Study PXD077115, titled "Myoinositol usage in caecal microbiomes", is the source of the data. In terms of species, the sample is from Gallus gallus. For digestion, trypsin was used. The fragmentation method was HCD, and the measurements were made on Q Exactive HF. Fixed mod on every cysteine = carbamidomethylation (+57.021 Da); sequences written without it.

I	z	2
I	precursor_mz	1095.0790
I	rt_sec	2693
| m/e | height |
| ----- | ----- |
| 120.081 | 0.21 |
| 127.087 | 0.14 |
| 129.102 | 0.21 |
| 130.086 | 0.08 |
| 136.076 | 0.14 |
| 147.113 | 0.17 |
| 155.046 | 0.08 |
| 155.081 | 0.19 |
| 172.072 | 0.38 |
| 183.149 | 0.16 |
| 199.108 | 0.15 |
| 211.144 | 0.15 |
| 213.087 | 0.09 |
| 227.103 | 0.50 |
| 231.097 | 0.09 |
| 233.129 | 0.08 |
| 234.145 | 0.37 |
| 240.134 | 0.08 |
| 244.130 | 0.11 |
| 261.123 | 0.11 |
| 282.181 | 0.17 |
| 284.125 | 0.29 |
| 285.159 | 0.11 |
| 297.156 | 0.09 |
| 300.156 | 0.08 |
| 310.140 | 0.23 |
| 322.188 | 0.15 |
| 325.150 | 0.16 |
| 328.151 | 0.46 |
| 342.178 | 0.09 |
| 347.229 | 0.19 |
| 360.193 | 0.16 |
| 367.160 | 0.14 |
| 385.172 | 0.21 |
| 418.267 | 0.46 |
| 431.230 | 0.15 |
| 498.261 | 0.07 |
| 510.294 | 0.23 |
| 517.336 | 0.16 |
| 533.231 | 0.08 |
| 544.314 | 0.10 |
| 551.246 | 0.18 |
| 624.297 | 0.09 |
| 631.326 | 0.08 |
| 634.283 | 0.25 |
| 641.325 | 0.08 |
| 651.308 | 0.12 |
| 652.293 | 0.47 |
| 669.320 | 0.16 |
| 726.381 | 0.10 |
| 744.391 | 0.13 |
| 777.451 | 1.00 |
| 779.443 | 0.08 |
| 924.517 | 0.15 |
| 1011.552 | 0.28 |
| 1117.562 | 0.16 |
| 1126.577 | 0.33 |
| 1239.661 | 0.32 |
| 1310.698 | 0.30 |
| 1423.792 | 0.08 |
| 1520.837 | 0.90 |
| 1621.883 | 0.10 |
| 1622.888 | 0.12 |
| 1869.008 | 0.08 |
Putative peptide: GNLGPETPLALDSFPYVALSK [0.99]
Modified residues: none
Error: +0.9 ppm
Source protein: Alkaline phosphatase (ALPI, A0A8V0Z2E4)
Residues: 81-101
Organism: Gallus gallus
Neutral mass: 2188.143 Da
Fragment ions: 120.081 is imm. F, 127.087 is GP-CO internal, 129.102 is y1-H2O+, 130.086 is y1-NH3+, 136.076 is imm. Y, 147.113 is y1+, 155.046 is b2-NH3+, 155.081 is GP internal, 172.072 is b2+, 183.149 is PL-CO internal, 199.108 is TP internal, 211.144 is PL internal, 213.087 is ET-H2O internal, 227.103 is PE internal, 231.097 is ET internal, 233.129 is PY-CO internal, 234.145 is y2+, 261.123 is PY internal, 282.181 is PLA internal, 284.125 is GPE internal, 285.159 is b3+, 300.156 is ALD internal, 310.140 is PET-H2O internal, 325.150 is b4-NH3+, 328.151 is PET internal, 342.178 is b4+, 347.229 is y3+, 360.193 is PYV internal, 385.172 is GPET internal, 418.267 is y4+, 431.230 is PYVA internal, 510.294 is PLALD internal, 517.336 is y5+, 544.314 is PYVAL internal, 551.246 is b6-NH3+, 641.325 is a7+, 651.308 is b7-H2O+, 652.293 is b7-NH3+, 669.320 is b7+, 777.451 is y7+, 924.517 is y8+, 1011.552 is y9+, 1126.577 is y10+, 1239.661 is y11+, 1310.698 is y12+, 1423.792 is y13+, 1520.837 is y14+, 1621.883 is y15+, 1622.888 is y15+ M+1